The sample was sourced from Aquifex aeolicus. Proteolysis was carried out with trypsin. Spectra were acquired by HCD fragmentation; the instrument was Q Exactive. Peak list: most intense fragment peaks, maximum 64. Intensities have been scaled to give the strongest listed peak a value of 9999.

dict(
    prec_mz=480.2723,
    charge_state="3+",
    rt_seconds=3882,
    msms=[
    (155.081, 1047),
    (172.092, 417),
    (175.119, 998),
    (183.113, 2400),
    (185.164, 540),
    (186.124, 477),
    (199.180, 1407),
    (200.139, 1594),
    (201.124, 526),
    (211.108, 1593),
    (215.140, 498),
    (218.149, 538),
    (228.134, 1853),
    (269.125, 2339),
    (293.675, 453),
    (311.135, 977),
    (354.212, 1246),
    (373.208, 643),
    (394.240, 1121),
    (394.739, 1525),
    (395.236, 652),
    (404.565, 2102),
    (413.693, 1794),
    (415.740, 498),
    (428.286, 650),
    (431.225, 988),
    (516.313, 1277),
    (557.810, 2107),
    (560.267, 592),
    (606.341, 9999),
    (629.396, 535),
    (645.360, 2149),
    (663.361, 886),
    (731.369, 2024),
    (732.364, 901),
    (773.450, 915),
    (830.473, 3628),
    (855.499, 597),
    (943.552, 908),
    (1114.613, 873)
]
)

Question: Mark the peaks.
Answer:
- 175.119: y1 +R
- 516.313: y4 +EIV
- 645.360: y5 +E
- 773.450: y6 +K
- 830.473: y7 +G
- 415.740: y7++
- 943.552: y8 +I
- 1114.613: y10 +GN
- 557.810: y10++
- 606.341: y11++ +P
- 404.565: y11+++
- 663.361: y12++ +N
- 228.134: b2 +IN
- 211.108: b2-NH3
- 200.139: a2
- 155.081: PG internal
- 186.124: GK internal
- 269.125: NPG internal

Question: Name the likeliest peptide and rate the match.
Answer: INPGNIGKEEIVR, probability 0.99